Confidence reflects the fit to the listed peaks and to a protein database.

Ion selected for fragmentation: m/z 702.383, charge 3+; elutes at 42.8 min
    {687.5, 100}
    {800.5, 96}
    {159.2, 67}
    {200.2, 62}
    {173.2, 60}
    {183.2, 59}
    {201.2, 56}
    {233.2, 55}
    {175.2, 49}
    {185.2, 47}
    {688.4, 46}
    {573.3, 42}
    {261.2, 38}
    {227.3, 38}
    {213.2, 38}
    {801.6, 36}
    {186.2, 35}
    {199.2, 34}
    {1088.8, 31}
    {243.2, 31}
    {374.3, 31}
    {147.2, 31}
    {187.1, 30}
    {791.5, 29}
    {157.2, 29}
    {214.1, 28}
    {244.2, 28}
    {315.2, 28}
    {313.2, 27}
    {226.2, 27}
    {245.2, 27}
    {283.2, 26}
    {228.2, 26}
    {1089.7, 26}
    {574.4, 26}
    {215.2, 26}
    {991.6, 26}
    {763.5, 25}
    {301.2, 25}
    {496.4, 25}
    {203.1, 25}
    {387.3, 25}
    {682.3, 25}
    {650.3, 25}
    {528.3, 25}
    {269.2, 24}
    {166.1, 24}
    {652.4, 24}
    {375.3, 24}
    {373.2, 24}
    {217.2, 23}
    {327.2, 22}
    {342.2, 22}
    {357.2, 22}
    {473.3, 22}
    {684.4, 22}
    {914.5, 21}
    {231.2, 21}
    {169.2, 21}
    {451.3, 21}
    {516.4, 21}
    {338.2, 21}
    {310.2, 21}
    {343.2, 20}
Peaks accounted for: 175.2 (y1); 387.3 (y3); 516.4 (y4); 573.3 (y5); 687.5 (y6); 800.5 (y7); 200.2 (b2); 313.2 (b3); 650.3 (b6); 763.5 (b7); 991.6 (b9); 157.2 (y1-H2O or b3++); 496.4 (b9++ or b5-NH3); 688.4 (y6 isotope); 801.6 (y7 isotope)
Suggested sequence: AQLAEHIVENSLLNGEVIR (99%)
Modified residues: none
Monoisotopic mass: 2104.1277 Da
Matched intensity: 30%
Cleavages seen: 11 of 18
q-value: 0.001
From protein: 3-hydroxyacyl-CoA dehydrogenase type-2 (725274, A0A7M7G1R7)
Peptide ends: one end was not made by the enzyme
Order taken from the database: A1-Q2, A4-H6, V8-E9, N10-L12, V17-I18

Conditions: In terms of species, the sample is from Apis mellifera. Sample conditions: material: hemocytes; extract: cell-surface tryptic shaving peptides. Proteolysis: trypsin. Acquisition: HCD on Orbitrap Exploris 240. Fragments were measured at unit resolution, so match them within 0.5 m/z.